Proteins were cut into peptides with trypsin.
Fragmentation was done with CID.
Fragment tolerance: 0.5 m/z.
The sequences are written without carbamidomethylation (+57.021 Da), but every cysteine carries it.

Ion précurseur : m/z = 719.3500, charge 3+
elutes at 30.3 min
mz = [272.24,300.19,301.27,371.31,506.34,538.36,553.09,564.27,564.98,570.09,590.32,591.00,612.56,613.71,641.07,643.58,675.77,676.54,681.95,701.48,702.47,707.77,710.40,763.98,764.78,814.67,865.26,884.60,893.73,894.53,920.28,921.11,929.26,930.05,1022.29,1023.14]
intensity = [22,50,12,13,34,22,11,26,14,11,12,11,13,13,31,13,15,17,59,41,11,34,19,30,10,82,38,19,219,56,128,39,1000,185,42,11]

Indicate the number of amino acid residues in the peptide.
The peptide has 19 residues.

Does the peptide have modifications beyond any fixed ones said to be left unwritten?
None to report.

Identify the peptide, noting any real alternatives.
LWAGTTSMEGEQKQASLYR - 0.99

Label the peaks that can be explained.
538.36: y4
763.98: y13++
814.67: y14++ +T
893.73: y16++ +GT
929.26: y17++ +A
1022.29: y18++ +W
681.95: y18+++
300.19: b2 +LW
701.48: b13-H2O++
272.24: a2
920.28: y17-H2O++ or y17-NH3++

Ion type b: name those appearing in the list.
b2.

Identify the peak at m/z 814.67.
Peak m/z 814.67 -> y14++: the last 14 residues (TSMEGEQKQASLYR), charge 2+.

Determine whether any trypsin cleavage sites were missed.
1 found, after K13.

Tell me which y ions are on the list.
y4, y13, y14, y16, y17 and y18.